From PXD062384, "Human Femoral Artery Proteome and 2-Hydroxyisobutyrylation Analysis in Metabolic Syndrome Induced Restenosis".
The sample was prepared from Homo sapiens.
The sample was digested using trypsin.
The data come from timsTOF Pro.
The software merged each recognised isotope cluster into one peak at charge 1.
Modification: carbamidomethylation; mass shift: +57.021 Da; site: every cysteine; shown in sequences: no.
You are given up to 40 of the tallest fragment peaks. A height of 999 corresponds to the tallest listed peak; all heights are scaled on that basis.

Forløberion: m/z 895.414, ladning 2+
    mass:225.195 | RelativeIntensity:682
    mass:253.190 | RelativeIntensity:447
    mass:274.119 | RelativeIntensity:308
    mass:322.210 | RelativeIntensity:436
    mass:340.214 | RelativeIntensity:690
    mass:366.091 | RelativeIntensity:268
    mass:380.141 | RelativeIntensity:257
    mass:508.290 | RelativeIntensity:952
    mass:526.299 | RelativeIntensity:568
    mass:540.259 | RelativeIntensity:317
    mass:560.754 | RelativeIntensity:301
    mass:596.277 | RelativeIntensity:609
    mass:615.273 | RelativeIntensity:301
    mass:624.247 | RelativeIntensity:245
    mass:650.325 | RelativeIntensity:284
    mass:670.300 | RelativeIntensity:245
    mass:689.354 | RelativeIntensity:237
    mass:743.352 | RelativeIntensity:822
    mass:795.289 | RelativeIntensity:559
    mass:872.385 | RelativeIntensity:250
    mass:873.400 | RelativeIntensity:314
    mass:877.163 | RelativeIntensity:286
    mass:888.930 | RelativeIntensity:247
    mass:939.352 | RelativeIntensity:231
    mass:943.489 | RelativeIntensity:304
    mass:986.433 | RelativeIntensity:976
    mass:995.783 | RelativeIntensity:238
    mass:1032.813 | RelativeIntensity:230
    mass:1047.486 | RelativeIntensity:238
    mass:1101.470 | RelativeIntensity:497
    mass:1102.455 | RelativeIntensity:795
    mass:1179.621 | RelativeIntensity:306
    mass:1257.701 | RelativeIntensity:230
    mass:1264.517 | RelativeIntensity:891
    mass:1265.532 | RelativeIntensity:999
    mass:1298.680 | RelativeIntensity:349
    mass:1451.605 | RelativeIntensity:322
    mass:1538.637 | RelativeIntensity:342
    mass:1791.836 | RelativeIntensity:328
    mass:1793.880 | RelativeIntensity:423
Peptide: [Delta:H(2)C(2)]-LISWYDNEFGYSNR [90%]
Modified residues: an acetaldehyde adduct on the N-terminus | Source protein: Glyceraldehyde-3-phosphate dehydrogenase (GAPDH, P04406) | Observed mass: 1788.813 Da | Stretches of unproven order: L1-I2, S3-W4, G10-R14
Assigned peaks:
225.195	a2
253.190	b2
274.119	internal SW
322.210	b3-H2O
508.290	b4-H2O
526.299	b4
596.277	y5
624.247	y10-NH3 2+
689.354	b5
743.352	y6
872.385	y7
986.433	y8
1047.486	b8
1101.470	y9
1264.517	y10